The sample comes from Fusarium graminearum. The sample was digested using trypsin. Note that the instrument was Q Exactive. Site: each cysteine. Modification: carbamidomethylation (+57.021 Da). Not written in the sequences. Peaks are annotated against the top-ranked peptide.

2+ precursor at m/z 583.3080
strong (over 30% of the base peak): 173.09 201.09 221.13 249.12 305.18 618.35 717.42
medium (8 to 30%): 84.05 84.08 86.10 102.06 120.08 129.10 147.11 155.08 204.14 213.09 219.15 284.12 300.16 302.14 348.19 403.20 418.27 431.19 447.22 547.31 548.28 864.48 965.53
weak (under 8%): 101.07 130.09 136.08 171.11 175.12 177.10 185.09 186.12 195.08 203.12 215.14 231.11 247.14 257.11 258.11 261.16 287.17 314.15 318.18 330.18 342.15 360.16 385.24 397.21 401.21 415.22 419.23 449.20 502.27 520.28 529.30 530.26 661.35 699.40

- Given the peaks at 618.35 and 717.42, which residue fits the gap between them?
  Observed 99.07, residue mass 99.07, matched to valine (V).

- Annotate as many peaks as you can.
  84.05: E-H2O immonium; 84.08: K-NH3 immonium; 86.10: L/I immonium; 102.06: E immonium; 120.08: F immonium; 129.10: y1-H2O; 130.09: y1-NH3; 147.11: y1; 171.11: internal VA; 173.09: a2; 186.12: y2-H2O; 201.09: b2; 204.14: y2; 215.14: internal IT; 219.15: internal FV-CO; 221.13: internal TF-CO; 231.11: internal TF-H2O; 247.14: internal FV; 249.12: internal TF; 284.12: b3-H2O; 287.17: y3-H2O; 300.16: internal VAE; 302.14: b3; 305.18: y3; 318.18: internal FVA; 330.18: internal TFV-H2O; 348.19: internal TFV; 415.22: internal AEIT; 418.27: y4; 419.23: internal TFVA; 431.19: b4-H2O; 447.22: internal FVAE; 449.20: b4; 520.28: a5; 529.30: y5-H2O; 547.31: y5; 548.28: b5; 618.35: y6; 699.40: y7-H2O; 717.42: y7; 864.48: y8; 965.53: y9

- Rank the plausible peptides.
  AETFVAEITGK - 0.99

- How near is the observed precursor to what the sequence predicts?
  Taking 583.3086 as the calculated m/z, the error equals -1.0 ppm.

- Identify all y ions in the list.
  y1, y2, y3, y4, y5, y6, y7, y8 and y9.

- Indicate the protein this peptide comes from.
  Malate dehydrogenase (FUG_LOCUS477641, A0A2H3HF96, Gibberella zeae), residues 155 to 165.

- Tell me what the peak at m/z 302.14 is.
  That's b3 at m/z 302.14, in other words the first 3 residues (AET), charge 1+.